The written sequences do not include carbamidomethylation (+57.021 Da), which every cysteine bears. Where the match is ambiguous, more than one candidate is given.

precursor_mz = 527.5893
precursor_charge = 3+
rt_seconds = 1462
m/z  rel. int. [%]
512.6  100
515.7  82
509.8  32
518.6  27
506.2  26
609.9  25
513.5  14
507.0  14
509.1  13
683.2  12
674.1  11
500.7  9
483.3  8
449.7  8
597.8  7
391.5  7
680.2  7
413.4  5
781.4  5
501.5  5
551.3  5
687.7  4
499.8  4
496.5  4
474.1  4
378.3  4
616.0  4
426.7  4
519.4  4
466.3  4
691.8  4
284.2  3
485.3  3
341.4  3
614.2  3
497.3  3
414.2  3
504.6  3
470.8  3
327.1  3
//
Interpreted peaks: 515.7 [b10(2+)], 609.9 [y11-H2O(2+)], 683.2 [y12(2+)], 674.1 [y12-H2O(2+)], 483.3 [y8(2+)], 680.2 [y5], 781.4 [y6], 551.3 [y4], 426.7 [y7(2+)], 485.3 [b5-H2O], 327.1 [b3-H2O]
Proposed peptide: DTQSAILATEEM(+15.99)QK - 90%
Modified residues: oxidation on M12
Elemental formula: C64H109N17O27S
Monoisotopic mass: 1579.7400 Da
Mass error: +3.9 ppm
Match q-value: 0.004
Protein match: Ribokinase (Tb11.03.0090, Q387E8)
Location: 223-236
Measured neutral mass: 1579.746 Da

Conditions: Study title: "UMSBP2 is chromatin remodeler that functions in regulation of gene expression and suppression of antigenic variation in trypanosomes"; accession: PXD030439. Species of origin: Trypanosoma brucei. Conditions of this sample: material: cell lysate; treatment: affinity pull-down with TbUMSBP2 bait; extract: high-salt eluate, SDS-PAGE gel band, tryptic digest. Peptides were generated by digestion with trypsin. The peptide ions were fragmented by CID; the mass spectrometer was LTQ Orbitrap. Fragment m/z values are accurate only to about 0.5.